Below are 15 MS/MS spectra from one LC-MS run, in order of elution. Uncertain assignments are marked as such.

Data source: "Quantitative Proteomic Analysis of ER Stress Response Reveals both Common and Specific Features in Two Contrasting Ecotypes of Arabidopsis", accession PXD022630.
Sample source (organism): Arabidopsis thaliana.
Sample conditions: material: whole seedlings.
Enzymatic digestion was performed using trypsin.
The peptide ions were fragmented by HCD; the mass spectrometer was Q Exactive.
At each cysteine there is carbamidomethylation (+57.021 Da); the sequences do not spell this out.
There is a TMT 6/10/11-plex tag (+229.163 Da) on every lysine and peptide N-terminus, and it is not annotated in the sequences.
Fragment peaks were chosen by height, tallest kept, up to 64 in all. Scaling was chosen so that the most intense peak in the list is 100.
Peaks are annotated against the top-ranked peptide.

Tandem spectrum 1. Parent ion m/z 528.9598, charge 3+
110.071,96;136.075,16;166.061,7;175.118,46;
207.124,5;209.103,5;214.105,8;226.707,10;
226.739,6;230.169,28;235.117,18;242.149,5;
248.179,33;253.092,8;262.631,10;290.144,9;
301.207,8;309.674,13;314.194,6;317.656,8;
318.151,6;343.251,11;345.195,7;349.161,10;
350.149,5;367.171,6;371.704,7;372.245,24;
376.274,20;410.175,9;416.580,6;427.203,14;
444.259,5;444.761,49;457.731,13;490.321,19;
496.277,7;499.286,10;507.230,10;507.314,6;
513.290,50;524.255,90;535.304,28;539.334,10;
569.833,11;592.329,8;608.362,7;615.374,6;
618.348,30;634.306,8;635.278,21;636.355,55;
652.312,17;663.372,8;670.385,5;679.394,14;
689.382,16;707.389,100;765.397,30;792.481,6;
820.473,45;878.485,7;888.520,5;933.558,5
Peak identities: 175.118 [y1 +R], 290.144 [y2 +D], 427.203 [y3 +H], 214.105 [y3 2+], 524.255 [y4 +P], 262.631 [y4 2+], 652.312 [y5 +Q], 765.397 [y6 +L], 878.485 [y7 +L], 301.207 [b1 +A], 372.245 [b2 +A], 535.304 [b3 +Y], 636.355 [b4 +T], 707.389 [b5 +A], 820.473 [b6 +L], 933.558 [b7 +L], 410.175 [y3-NH3], 507.230 [y4-NH3], 634.306 [y5-H2O], 317.656 [y5-H2O 2+], 618.348 [b4-H2O], 689.382 [b5-H2O], 507.314 [a3], 608.362 [a4], 679.394 [a5], 792.481 [a6], 207.124 [int PH-CO], 235.117 [int PH], 242.149 [int LQ], 253.092 [int HD], 350.149 [int PHD], 110.071 [immonium H], 136.075 [immonium Y], 230.169 [intact tag]
Proposed sequence: AAYTALLQPHDR (very strong)
Calculated mass: 1583.8623 Da | Explained intensity: 67% | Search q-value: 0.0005 | Termini: one end was not made by the enzyme

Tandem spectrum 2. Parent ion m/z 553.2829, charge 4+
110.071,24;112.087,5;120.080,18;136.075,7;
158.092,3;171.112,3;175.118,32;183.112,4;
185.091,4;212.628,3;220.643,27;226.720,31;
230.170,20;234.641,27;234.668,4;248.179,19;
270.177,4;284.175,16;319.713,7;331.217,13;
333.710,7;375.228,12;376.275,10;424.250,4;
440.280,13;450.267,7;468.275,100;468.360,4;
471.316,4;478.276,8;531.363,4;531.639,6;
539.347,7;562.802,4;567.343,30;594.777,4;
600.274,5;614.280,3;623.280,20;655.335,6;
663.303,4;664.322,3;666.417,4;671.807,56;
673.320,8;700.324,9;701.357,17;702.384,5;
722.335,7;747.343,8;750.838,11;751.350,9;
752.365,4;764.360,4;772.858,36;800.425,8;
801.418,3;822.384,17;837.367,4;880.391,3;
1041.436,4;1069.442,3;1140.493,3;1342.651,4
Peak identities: 175.118 [y1 +R], 478.276 [y4 +GFV], 594.777 [y12 2+], 623.280 [y13 2+ +G], 671.807 [y14 2+ +P], 722.335 [y15 2+ +T], 772.858 [y16 2+ +T], 822.384 [y17 2+ +V], 331.217 [b1 +T], 468.275 [b2 +H], 234.641 [b2 2+], 567.343 [b3 +V], 284.175 [b3 2+], 666.417 [b4 +V], 333.710 [b4 2+], 158.092 [y1-NH3], 880.391 [y9-NH3], 614.280 [y13-H2O 2+], 663.303 [y14-NH3 2+], 450.267 [b2-H2O], 375.228 [b5-H2O 2+], 440.280 [a2], 539.347 [a3], 110.071 [immonium H], 112.087 [immonium R-NH3], 120.080 [immonium F], 230.170 [intact tag]
Proposed sequence: THVVTTPGSGFGPGGEGFVR, carrying a sodium ion in place of a proton (+21.982 Da) at an undetermined site (strong)

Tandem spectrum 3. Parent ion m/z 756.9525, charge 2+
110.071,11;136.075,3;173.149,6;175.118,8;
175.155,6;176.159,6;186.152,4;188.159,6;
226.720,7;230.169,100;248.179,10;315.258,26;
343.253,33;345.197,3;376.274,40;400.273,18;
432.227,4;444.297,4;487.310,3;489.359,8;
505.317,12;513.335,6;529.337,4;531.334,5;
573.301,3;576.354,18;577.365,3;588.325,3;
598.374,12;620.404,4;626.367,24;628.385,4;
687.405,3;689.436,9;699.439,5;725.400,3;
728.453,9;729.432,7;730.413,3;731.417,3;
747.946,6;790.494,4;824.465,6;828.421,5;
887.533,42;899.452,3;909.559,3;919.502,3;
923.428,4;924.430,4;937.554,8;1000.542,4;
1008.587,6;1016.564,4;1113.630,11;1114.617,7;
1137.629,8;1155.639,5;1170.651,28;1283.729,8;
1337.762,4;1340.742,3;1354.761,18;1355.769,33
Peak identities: 376.274 [y1 +K], 505.317 [y2 +E], 576.354 [y3 +A], 689.436 [y4 +L], 887.533 [y6 +PT], 1113.630 [y8 +PE], 1170.651 [y9 +G], 343.253 [b1 +L], 400.273 [b2 +G], 626.367 [b4 +PE], 824.465 [b6 +PT], 937.554 [b7 +L], 1008.587 [b8 +A], 1137.629 [b9 +E], 487.310 [y2-H2O], 315.258 [a1], 598.374 [a4], 909.559 [a7], 747.946 [precursor-H2O 2+], 230.169 [intact tag], 577.365 [y3 13C], 1114.617 [y8 13C]
Proposed sequence: LGPEPTLAEK (very strong)
Calculated mass: 1511.8965 Da | Explained intensity: 63% | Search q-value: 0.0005 | Termini: one end was not made by the enzyme

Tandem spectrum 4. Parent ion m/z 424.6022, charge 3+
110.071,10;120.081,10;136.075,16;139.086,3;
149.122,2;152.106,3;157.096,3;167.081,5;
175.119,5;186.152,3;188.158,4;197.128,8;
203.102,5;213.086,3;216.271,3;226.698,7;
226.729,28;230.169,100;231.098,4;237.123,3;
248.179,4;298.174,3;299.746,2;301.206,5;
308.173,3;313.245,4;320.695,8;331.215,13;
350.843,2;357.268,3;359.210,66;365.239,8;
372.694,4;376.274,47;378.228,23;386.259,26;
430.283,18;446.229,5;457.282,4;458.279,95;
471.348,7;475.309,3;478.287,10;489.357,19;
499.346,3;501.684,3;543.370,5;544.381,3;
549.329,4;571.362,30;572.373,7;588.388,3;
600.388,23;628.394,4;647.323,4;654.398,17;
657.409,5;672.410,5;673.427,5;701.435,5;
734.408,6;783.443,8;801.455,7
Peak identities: 376.274 [y1 +K], 489.357 [y2 +L], 600.388 [y3 +E(-18.01)], 701.435 [y4 +T], 359.210 [b1 +E], 458.279 [b2 +V], 571.362 [b3 +I], 672.410 [b4 +T], 783.443 [b5 +E(-18.01)], 471.348 [y2-H2O], 654.398 [b4-H2O], 331.215 [a1], 430.283 [a2], 543.370 [a3], 213.086 [int TE(-18.01)], 230.169 [intact tag], 544.381 [a3 13C], 572.373 [b3 13C]
Proposed sequence: EVITE(-18.01)LK (moderate); else EVIT(-18.01)ELK (very weak); else EVLTE(-18.01)LK (very weak)

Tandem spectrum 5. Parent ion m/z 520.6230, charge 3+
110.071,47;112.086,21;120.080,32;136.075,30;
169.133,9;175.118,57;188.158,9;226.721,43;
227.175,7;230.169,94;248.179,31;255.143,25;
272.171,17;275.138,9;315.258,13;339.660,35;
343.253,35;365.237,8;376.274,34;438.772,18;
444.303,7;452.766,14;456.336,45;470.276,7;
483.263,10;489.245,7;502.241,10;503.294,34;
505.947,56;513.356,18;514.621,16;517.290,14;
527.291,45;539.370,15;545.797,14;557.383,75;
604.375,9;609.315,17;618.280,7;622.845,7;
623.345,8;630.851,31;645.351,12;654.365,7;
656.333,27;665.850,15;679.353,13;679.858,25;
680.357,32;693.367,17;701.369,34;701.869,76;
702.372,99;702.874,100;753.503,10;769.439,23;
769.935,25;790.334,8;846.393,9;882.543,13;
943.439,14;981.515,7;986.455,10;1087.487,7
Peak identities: 175.118 [y1 +R], 272.171 [y2 +P], 527.291 [y5 +GPT], 339.660 [y6 2+ +E(+21.98)], 502.241 [y9 2+ +PVE], 343.253 [b1 +L], 456.336 [b2 +L], 557.383 [b3 +T], 753.503 [b5 +PV], 882.543 [b6 +E], 255.143 [y2-NH3], 790.334 [y7-NH3], 986.455 [y9-NH3], 1087.487 [y10-NH3], 539.370 [b3-H2O], 315.258 [a1], 514.621 [precursor-H2O 3+], 112.086 [immonium R-NH3], 230.169 [intact tag]
Proposed sequence: LLTPVEEGPTPR + a sodium ion in place of a proton (+21.982 Da) (site open) (strong)

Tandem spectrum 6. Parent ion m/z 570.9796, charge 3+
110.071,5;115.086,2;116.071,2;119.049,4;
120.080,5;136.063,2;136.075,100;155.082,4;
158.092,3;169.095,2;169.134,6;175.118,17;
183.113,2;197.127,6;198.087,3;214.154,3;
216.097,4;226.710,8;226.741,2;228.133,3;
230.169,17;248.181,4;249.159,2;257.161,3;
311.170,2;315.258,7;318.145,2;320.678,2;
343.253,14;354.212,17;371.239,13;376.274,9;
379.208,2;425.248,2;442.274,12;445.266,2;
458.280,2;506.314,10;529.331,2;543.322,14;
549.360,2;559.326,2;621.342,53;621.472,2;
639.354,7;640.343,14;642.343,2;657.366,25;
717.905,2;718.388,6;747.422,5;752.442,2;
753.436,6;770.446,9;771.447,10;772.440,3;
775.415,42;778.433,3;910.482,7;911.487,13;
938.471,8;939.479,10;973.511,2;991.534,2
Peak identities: 175.118 [y1 +R], 371.239 [y3 +PV], 442.274 [y4 +A], 543.322 [y5 +T], 657.366 [y6 +N], 770.446 [y7 +L], 343.253 [b1 +L], 506.314 [b2 +Y], 621.342 [b3 +D], 718.388 [b4 +P], 775.415 [b5 +G], 938.471 [b6 +Y], 158.092 [y1-NH3], 257.161 [y2-NH3], 354.212 [y3-NH3], 425.248 [y4-NH3], 639.354 [y6-H2O], 640.343 [y6-NH3], 752.442 [y7-H2O], 973.511 [y9-NH3], 315.258 [a1], 747.422 [a5], 910.482 [a6], 155.082 [int PG], 169.095 [int AP], 169.134 [int PV-CO], 197.127 [int PV], 198.087 [int NT-H2O], 216.097 [int NT], 228.133 [int LN], 318.145 [int PGY], 136.075 [immonium Y], 230.169 [intact tag], 753.436 [y7-H2O 13C], 771.447 [y7 13C], 772.440 [y7 13C2], 911.487 [a6 13C], 939.479 [b6 13C]
Proposed sequence: LYDPGYLNTAPVR selected as M+3 (very strong)
Calculated mass: 1706.9195 Da | Explained intensity: 86% | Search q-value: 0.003

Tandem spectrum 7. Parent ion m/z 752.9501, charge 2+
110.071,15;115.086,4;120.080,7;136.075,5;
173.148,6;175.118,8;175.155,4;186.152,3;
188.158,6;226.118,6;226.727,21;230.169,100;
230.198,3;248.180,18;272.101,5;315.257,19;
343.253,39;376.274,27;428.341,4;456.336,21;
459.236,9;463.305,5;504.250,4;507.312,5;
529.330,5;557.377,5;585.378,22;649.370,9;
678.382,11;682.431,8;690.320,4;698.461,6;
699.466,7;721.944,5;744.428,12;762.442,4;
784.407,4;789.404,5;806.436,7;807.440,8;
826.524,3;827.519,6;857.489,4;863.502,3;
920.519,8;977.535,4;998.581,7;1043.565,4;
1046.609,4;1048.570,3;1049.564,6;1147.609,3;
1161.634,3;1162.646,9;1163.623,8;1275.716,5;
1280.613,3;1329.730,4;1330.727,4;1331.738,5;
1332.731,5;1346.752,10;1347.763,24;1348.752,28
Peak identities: 376.274 [y1 +K], 507.312 [y2 +M], 678.382 [y4 +GN], 806.436 [y5 +Q], 1048.570 [y7 +EI], 1161.634 [y8 +L], 343.253 [b1 +L], 456.336 [b2 +L], 585.378 [b3 +E], 698.461 [b4 +I], 826.524 [b5 +Q], 789.404 [y5-NH3], 315.257 [a1], 428.341 [a2], 230.169 [intact tag], 699.466 [b4 13C], 807.440 [y5 13C], 827.519 [b5 13C], 1049.564 [y7 13C], 1162.646 [y8 13C]
Proposed sequence: LLEIQGNMK selected as M+1 (very strong)
Calculated mass: 1502.8896 Da | Explained intensity: 49% | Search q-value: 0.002

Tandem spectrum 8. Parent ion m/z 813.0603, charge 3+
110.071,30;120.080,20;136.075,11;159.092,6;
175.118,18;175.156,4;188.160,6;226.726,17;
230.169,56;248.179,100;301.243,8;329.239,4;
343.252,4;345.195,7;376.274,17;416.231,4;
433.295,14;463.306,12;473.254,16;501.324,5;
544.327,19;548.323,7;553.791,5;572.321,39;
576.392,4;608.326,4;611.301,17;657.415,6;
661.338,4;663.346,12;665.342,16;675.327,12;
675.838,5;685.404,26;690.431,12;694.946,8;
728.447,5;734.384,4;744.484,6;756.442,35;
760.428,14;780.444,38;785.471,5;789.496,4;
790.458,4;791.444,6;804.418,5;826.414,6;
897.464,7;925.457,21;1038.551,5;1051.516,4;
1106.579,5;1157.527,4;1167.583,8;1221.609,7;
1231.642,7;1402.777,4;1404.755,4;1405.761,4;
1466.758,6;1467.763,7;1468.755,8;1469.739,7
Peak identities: 376.274 [y1 +K], 433.295 [y2 +G], 548.323 [y3 +D], 663.346 [y4 +N(+0.98)], 826.414 [y5 +Y], 608.326 [b3 +NYT], 665.342 [b4 +G], 925.457 [b6 +PY], 1038.551 [b7 +I], 1167.583 [b8 +E], 897.464 [a6], 136.075 [immonium Y], 230.169 [intact tag]
Proposed sequence: NYTGPYIELGNCYN(+0.98)DGK (very strong)
Calculated mass: 2436.1673 Da | Explained intensity: 23% | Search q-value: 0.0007

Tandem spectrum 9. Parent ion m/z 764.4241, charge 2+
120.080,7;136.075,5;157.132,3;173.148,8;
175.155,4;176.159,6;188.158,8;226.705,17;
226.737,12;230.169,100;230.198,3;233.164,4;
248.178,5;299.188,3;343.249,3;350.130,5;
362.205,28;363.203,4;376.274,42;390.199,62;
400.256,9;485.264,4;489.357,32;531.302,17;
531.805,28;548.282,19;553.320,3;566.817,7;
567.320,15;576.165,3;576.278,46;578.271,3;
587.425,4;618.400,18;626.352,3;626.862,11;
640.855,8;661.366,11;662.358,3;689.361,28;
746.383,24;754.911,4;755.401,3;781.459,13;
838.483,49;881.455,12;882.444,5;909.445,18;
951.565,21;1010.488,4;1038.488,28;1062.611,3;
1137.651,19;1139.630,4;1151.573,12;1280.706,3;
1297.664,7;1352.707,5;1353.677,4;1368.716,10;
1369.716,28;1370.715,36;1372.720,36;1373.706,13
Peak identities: 376.274 [y1 +K], 489.357 [y2 +L], 618.400 [y3 +E], 781.459 [y4 +Y], 838.483 [y5 +G], 951.565 [y6 +L], 1137.651 [y7 +W], 390.199 [b1 +C], 576.278 [b2 +W], 689.361 [b3 +L], 746.383 [b4 +G], 909.445 [b5 +Y], 1038.488 [b6 +E], 1151.573 [b7 +L], 362.205 [a1], 548.282 [a2], 661.366 [a3], 881.455 [a5], 1010.488 [a6], 754.911 [precursor-H2O 2+], 350.130 [int GYE], 136.075 [immonium Y], 230.169 [intact tag], 363.203 [a1 13C], 662.358 [a3 13C], 755.401 [precursor-H2O 2+ 13C], 882.444 [a5 13C]
Proposed sequence: CWLGYELK selected as M+1 (very strong)
Calculated mass: 1525.8369 Da | Explained intensity: 64% | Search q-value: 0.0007

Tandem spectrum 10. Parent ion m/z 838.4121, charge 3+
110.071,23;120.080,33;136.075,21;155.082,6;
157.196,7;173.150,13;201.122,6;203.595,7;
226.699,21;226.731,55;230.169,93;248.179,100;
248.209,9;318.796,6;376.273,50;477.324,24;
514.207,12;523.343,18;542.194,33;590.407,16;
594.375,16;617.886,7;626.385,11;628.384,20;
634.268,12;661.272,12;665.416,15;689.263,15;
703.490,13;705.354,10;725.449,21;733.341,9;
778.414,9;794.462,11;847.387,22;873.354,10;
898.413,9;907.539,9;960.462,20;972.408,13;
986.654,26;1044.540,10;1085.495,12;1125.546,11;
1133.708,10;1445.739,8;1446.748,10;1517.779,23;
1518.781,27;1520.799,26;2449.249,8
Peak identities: 376.273 [y1 +K], 523.343 [y2 +F], 594.375 [y3 +A], 665.416 [y4 +A], 794.462 [y5 +E], 907.539 [y6 +L], 634.268 [b3 +CDE], 733.341 [b4 +V], 847.387 [b5 +N], 960.462 [b6 +I], 120.080 [immonium F], 230.169 [intact tag]
Proposed sequence: CDEVNIN(+0.98)GTCNVLEAAFK (moderate); else CDEVNINGTCN(+0.98)VLEAAFK (very weak)

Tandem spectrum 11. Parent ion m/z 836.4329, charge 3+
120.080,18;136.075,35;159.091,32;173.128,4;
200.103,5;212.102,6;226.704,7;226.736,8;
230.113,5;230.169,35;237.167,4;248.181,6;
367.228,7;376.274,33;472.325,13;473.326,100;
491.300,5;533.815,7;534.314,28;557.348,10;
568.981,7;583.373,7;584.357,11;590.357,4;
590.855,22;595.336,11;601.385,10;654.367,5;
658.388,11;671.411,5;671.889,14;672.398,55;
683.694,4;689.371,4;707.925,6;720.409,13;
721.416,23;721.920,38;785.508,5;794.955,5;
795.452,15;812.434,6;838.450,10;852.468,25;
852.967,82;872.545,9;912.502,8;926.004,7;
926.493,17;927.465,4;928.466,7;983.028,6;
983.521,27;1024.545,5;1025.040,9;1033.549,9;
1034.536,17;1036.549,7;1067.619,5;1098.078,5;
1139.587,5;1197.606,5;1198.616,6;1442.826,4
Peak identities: 376.274 [y1 +K], 491.300 [y2 +D], 654.367 [y3 +Y], 812.434 [y5 +GT], 927.465 [y6 +D], 1198.616 [y9 +TAV], 557.348 [b3 +VLD], 720.409 [b4 +Y], 1033.549 [b7 +PSE], 136.075 [immonium Y], 230.169 [intact tag]
Proposed sequence: VLDYPSEYITAVDGTYDK (strong)
Calculated mass: 2506.2885 Da | Explained intensity: 17% | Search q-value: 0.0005 | Termini: one end was not made by the enzyme

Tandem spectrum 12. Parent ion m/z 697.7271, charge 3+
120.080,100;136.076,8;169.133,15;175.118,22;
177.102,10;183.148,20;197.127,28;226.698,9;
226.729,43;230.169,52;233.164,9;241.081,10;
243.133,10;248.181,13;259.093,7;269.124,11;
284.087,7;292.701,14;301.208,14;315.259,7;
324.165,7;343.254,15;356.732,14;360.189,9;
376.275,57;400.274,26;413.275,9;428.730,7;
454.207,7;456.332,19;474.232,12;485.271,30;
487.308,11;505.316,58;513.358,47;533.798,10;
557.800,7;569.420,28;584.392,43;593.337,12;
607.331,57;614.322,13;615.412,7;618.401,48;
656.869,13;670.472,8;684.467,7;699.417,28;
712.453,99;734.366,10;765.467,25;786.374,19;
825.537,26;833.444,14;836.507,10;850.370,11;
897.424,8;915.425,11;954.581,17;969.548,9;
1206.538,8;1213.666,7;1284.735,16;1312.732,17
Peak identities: 376.275 [y1 +K], 505.316 [y2 +E], 618.401 [y3 +L], 765.467 [y4 +F], 836.507 [y5 +A], 301.208 [b1 +A], 400.274 [b2 +V], 513.358 [b3 +I], 584.392 [b4 +A], 712.453 [b5 +Q], 825.537 [b6 +L], 954.581 [b7 +E], 487.308 [y2-H2O], 684.467 [a5], 241.081 [int EE-H2O], 243.133 [int LE], 259.093 [int EE], 120.080 [immonium F], 230.169 [intact tag]
Proposed sequence: AVIAQLEEGN(+0.98)AFLEK (strong)
Calculated mass: 2090.1665 Da | Explained intensity: 50%

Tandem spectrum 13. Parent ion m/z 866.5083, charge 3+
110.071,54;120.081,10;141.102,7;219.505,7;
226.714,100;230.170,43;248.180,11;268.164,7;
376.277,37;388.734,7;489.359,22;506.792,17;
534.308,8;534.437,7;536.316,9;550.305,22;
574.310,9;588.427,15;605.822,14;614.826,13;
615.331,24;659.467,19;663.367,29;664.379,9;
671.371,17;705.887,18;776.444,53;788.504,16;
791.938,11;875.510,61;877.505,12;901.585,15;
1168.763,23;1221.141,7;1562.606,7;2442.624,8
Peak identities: 376.277 [y1 +K], 489.359 [y2 +I], 588.427 [y3 +V], 659.467 [y4 +A], 788.504 [y5 +E], 901.585 [y6 +L], 1168.763 [y9 +PGL], 663.367 [b4], 776.444 [b5 +L], 875.510 [b6 +V], 506.792 [b7 2+ +H], 550.305 [b8 2+ +S], 614.826 [b9 2+ +E], 671.371 [b10 2+ +I], 791.938 [b13 2+ +SPG], 605.822 [b9-H2O 2+], 705.887 [b11-H2O 2+], 268.164 [int PGL], 110.071 [immonium H], 230.170 [intact tag], 615.331 [b9 2+ 13C], 664.379 [b4 13C]
Proposed sequence: AAYQLVHSEISPGLLEAVIK selected as M+1 (very strong)
Calculated mass: 2595.5042 Da | Explained intensity: 72% | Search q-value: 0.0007

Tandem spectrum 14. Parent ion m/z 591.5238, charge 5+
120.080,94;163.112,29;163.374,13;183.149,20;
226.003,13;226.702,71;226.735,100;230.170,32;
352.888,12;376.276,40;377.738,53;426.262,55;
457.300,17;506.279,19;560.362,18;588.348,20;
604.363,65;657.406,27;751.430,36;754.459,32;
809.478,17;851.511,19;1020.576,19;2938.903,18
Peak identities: 376.276 [y1 +K], 560.362 [y3 +TT(-18.01)], 657.406 [y4 +P], 754.459 [y5 +P], 377.738 [y5 2+], 851.511 [y6 +P], 426.262 [y6 2+], 604.363 [b3 +LFN], 751.430 [b4 +F], 120.080 [immonium F], 230.170 [intact tag]
Proposed sequence: LFNFPSTETNDGPIVQLPPPTT(-18.01)K (very weak); else LFNFPSTETNDGPIVQLPPPT(-18.01)TK (very weak); else IFNFPSTETNDGPIVQLPPPT(-18.01)TK (very weak)

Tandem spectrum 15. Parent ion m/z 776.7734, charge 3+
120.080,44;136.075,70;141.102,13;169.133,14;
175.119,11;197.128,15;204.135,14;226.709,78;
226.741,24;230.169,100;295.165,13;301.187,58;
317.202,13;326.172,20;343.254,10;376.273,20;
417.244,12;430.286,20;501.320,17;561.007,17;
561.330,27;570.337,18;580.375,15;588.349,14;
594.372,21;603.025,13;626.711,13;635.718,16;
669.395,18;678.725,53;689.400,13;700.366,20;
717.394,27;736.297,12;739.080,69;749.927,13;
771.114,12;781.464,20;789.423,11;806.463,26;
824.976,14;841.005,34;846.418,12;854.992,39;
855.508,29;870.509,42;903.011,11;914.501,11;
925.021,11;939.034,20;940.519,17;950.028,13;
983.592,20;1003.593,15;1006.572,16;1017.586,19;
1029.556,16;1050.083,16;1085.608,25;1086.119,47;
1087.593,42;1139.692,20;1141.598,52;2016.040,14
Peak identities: none
Proposed sequence: unassigned